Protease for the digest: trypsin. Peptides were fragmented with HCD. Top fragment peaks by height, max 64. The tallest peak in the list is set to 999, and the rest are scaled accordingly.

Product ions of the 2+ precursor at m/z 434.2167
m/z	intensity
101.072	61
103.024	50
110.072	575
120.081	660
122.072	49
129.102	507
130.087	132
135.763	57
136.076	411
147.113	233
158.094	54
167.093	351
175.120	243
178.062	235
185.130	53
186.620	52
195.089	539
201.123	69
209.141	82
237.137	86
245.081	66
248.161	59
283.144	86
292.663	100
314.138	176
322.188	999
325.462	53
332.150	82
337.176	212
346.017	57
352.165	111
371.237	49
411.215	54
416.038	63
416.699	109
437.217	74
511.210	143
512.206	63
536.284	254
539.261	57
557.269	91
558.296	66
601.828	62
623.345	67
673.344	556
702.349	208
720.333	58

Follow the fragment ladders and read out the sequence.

Taking the precursor at m/z 434.2167 with its charge of 2+, we get a neutral mass of 866.419 Da.

The y ladder begins at 19.018 (water plus a proton) and is read from the C-terminus:
y1 175.120: +156.102 = R
y2 322.188: +147.068 = F
y3 437.217: +115.029 = D
y4 536.284: +99.067 = V
y5 673.344: +137.060 = H
Last y ion to whole peptide (MH+): 194.08 = tentatively G + H, order unknown

Stepping through the b ions from the N-terminus, beginning from a proton (1.007):
b2 195.089: +194.082 = tentatively G + H, order unknown
b3 332.150: +137.061 = H

These steps get as far as [194.082]HVDFR, leaving the gaps open.

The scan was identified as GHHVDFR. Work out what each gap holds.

194.082 Da is GH, whose residues add up to 194.080.
Calculated mass 866.415 Da; observed 866.419 Da.

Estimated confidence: very strong
Fragment assignments: {"110.072": "imm H", "120.081": "imm F", "158.094": "y1-NH3", "167.093": "a2", "175.120": "y1", "195.089": "b2", "209.141": "int(HV-CO)", "237.137": "int(HV)", "314.138": "b3-H2O", "322.188": "y2", "332.150": "b3", "337.176": "y5²⁺", "352.165": "int(HVD)", "437.217": "y3", "536.284": "y4", "673.344": "y5"}